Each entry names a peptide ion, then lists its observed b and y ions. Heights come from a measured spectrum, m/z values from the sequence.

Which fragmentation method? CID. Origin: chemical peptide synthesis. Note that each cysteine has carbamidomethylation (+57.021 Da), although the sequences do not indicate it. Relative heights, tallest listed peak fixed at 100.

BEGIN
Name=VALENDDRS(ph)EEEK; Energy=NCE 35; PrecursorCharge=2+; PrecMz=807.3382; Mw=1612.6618
mass	Abund [%]	assignment
276.155	38	y2
284.197	7	b3
405.198	13	y3
413.239	11	b4
429.174	1	y6 2+
457.222	5	b8 2+
486.687	5	y7 2+
527.282	10	b5
534.241	22	y4
540.721	2	b9 2+
544.201	4	y8 2+
601.222	13	y9 2+
605.243	2	b10 2+
642.309	51	b6
665.743	10	y10 2+
669.764	15	b11 2+
701.239	10	y5
722.285	56	y11 2+
734.285	8	b12 2+
757.336	100	b7
857.340	43	y6
913.437	23	b8
972.367	32	y7
1080.436	10	b9
1087.394	12	y8
1201.437	15	y9
1209.478	14	b10
1338.521	31	b11
1443.563	3	y11
1467.563	40	b12
END

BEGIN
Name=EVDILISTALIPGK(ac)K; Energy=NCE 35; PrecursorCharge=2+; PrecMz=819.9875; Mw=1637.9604
mass	Abund [%]	assignment
317.218	2	y2
374.240	2	y3
457.229	1	b4
471.293	100	y4
570.313	3	b5
584.377	21	y5
683.397	6	b6
697.461	13	y6
768.498	7	y7
770.429	2	b7
869.545	4	y8
871.477	2	b8
942.514	8	b9
956.578	13	y9
1055.598	27	b10
1069.662	7	y10
1168.682	78	b11
1182.746	3	y11
1492.862	3	b14
END

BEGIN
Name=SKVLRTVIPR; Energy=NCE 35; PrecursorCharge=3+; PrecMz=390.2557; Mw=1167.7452
mass	Abund [%]	assignment
216.134	4	b2
272.172	1	y2
315.203	2	b3
371.240	2	y6 2+
427.782	15	y7 2+
428.287	7	b4
477.316	100	y8 2+
484.324	1	y4
497.824	1	b9 2+
541.364	2	y9 2+
585.372	1	y5
END

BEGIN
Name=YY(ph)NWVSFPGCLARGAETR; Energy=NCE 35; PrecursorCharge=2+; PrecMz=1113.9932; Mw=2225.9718
mass	Abund [%]	assignment
405.209	3	y3
407.100	7	b2
476.246	5	y4
517.264	2	y9 2+
521.143	16	b3
533.268	21	y5
594.301	36	y11 2+
667.835	32	y12 2+
689.369	6	y6
707.223	15	b4
711.351	99	y13 2+
760.406	43	y7
806.291	11	b5
847.863	3	b13 2+
853.925	34	y15 2+
873.490	13	y8
876.374	3	b14 2+
893.323	6	b6
910.947	36	y16 2+
911.892	6	b15 2+
1032.462	17	y17 2+
1033.521	10	y9
1040.391	13	b7
1090.542	15	y10
1187.595	100	y11
1194.466	1	b9
1334.663	11	y12
1354.496	3	b10
1421.695	18	y13
1520.764	3	y14
1538.617	3	b12
1694.719	13	b13
1751.740	4	b14
1822.777	6	b15
1951.820	19	b16
END

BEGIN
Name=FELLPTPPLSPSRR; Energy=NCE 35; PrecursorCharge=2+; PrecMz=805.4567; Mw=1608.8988
mass	Abund [%]	assignment
277.118	49	b2
331.220	1	y2
390.202	47	b3
406.741	4	y7 2+
418.252	1	y3
455.267	45	y8 2+
503.286	8	b4
505.791	3	y9 2+
515.305	9	y4
554.317	60	y10 2+
600.339	2	b5
602.337	12	y5
610.859	31	y11 2+
667.401	100	y12 2+
701.387	5	b6
715.421	6	y6
718.401	1	b13 2+
731.922	8	y13 2+
812.474	3	y7
909.526	23	y8
1008.576	2	b9
1010.574	5	y9
1095.609	2	b10
1107.627	48	y10
1220.711	2	y11
1435.794	29	b13
END

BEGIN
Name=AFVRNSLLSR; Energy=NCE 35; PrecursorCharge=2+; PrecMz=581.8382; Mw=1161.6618
mass	Abund [%]	assignment
175.119	37	y1
219.113	37	b2
262.151	21	y2
294.666	11	b5 2+
318.181	16	b3
338.182	21	b6 2+
375.235	26	y3
394.724	11	b7 2+
423.251	5	y7 2+
451.266	11	b8 2+
472.785	37	y8 2+
474.282	47	b4
488.319	32	y4
494.782	32	b9 2+
546.320	47	y9 2+
575.351	53	y5
588.325	5	b5
675.357	21	b6
689.394	84	y6
788.441	47	b7
901.525	100	b8
988.557	89	b9
END

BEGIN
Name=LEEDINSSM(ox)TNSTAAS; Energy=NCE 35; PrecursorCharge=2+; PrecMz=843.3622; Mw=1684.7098
mass	Abund [%]	assignment
372.177	4	b3
436.204	9	y5
487.203	17	b4
550.247	6	y6
600.288	100	b5
651.294	26	y7
714.330	60	b6
798.330	26	y8
801.362	74	b7
885.362	53	y9
888.395	17	b8
972.394	55	y10
1035.430	15	b9
1086.437	96	y11
1136.478	6	b10
1199.521	6	y12
1250.521	13	b11
1314.548	6	y13
1337.553	4	b12
1438.600	9	b13
END

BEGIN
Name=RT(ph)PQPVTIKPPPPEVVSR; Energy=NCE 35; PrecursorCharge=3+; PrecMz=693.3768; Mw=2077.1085
mass	Abund [%]	assignment
262.151	1	y2
282.121	1	b4 2+
295.169	2	y5 2+
330.647	1	b5 2+
338.122	12	b2
343.695	4	y6 2+
361.219	2	y3
380.181	2	b6 2+
392.222	15	y7 2+
430.705	4	b7 2+
435.175	1	b3
440.748	16	y8 2+
460.288	5	y4
487.247	2	b8 2+
489.274	45	y9 2+
551.294	8	b9 2+
553.322	6	y10 2+
563.234	10	b4
589.330	5	y5
599.821	49	b10 2+
609.864	3	y11 2+
648.347	12	b11 2+
660.388	100	y12 2+
686.383	4	y6
709.922	17	y13 2+
745.400	2	b13 2+
758.448	5	y14 2+
759.355	8	b6
783.436	14	y7
809.921	2	b14 2+
822.478	1	y15 2+
859.456	3	b15 2+
860.403	7	b7
871.004	18	y16 2+
880.489	14	y8
908.990	3	b16 2+
952.506	3	b17 2+
961.511	1	y17 2+
973.487	10	b8
977.541	50	y9
1101.582	19	b9
1105.636	2	y10
1198.634	1	b10
END

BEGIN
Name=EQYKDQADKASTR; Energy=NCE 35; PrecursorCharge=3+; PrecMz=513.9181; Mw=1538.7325
mass	Abund [%]	assignment
175.119	4	y1
217.622	2	y4 2+
258.108	5	b2
275.137	5	b4 2+
276.167	4	y2
281.669	36	y5 2+
339.182	6	y6 2+
363.199	18	y3
374.701	7	y7 2+
421.172	7	b3
432.198	5	b7 2+
434.236	50	y4
438.730	100	y8 2+
489.712	4	b8 2+
496.244	54	y9 2+
553.759	3	b9 2+
560.291	30	y10 2+
562.331	14	y5
589.278	5	b10 2+
632.794	5	b11 2+
641.823	88	y11 2+
664.294	19	b5
677.358	11	y6
683.318	3	b12 2+
705.852	5	y12 2+
748.395	2	y7
863.389	2	b7
978.416	3	b8
END

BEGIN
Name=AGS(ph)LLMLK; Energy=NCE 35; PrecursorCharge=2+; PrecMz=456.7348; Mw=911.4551
mass	Abund [%]	assignment
129.066	3	b2
147.113	22	y1
252.664	4	y4 2+
260.197	42	y2
296.064	16	b3
309.206	3	y5 2+
391.237	100	y3
392.706	24	y6 2+
409.148	26	b4
421.216	13	y7 2+
504.321	58	y4
522.232	6	b5
617.405	34	y5
653.273	5	b6
766.357	7	b7
784.404	33	y6
841.425	13	y7
END

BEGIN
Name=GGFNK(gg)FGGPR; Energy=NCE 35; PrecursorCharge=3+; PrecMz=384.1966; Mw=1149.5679
mass	Abund [%]	assignment
115.050	8	b2
136.589	5	y2 2+
165.100	5	y3 2+
175.119	18	y1
193.611	21	y4 2+
262.119	26	b3
267.145	74	y5 2+
272.172	36	y2
309.653	63	b5 2+
329.193	81	y3
376.162	6	b4
386.215	19	y4
388.214	19	y6 2+
411.698	49	b7 2+
440.209	10	b8 2+
445.236	38	y7 2+
488.735	1	b9 2+
518.770	100	y8 2+
533.283	88	y5
547.281	2	y9 2+
618.299	45	b5
765.368	10	b6
822.389	1	b7
END

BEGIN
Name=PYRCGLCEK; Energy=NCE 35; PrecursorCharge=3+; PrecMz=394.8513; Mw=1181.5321
mass	Abund [%]	assignment
147.113	3	y1
275.139	2	y4 2+
317.642	1	b5 2+
374.184	2	b6 2+
383.665	4	y6 2+
417.224	2	b3
436.186	5	y3
454.199	4	b7 2+
461.715	24	y7 2+
518.721	6	b8 2+
543.247	100	y8 2+
549.270	2	y4
606.292	1	y5
747.361	2	b6
END

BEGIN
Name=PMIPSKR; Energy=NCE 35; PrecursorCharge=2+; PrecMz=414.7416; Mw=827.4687
mass	Abund [%]	assignment
175.119	4	y1
229.101	52	b2
300.695	5	y5 2+
342.185	24	b3
366.215	2	y6 2+
390.246	2	y3
487.299	100	y4
600.383	40	y5
654.364	2	b6
731.423	7	y6
END

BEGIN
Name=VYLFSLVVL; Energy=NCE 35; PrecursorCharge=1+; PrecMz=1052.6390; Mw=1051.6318
mass	Abund [%]	assignment
330.239	2	y3
443.323	4	y4
523.292	2	b4
530.355	5	y5
610.324	1	b5
677.423	10	y6
723.408	10	b6
790.507	25	y7
822.476	34	b7
921.544	100	b8
END